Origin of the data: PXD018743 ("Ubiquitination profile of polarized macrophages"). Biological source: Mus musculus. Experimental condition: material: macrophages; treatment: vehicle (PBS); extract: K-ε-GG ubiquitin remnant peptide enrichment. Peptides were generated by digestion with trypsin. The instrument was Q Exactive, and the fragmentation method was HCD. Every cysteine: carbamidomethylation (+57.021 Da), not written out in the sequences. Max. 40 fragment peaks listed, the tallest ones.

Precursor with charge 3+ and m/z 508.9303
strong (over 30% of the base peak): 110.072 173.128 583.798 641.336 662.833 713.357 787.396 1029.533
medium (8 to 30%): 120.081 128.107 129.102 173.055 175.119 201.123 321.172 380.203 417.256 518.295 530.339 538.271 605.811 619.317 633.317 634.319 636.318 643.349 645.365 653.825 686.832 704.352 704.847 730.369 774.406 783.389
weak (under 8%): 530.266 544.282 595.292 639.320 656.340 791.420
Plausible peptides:
1. VTSAHK[GG]GPDETLR, confident
PTMs: a diglycine remnant of ubiquitin on K6; Elemental formula: C63H105N21O23; Precursor error: -0.1 ppm; Matched intensity: 66%; Cleavages seen: 10 of 12; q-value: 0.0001; Organism: Mus musculus
What each peak is: 713.357 (y12++), 662.833 (y11++), 787.396 (y7), 583.798 (y9++), 173.128 (a2), 110.072 (H immonium), 1029.533 (y8), 201.123 (b2), 730.369 (y6), 518.295 (y4), 175.119 (y1), 619.317 (y10++), 538.271 (internal SAHK[GG]), 633.317 (y5), 704.847 (y12-NH3++), 704.352 (y12-H2O++), 380.203 (internal HK[GG]), 653.825 (y11-H2O++)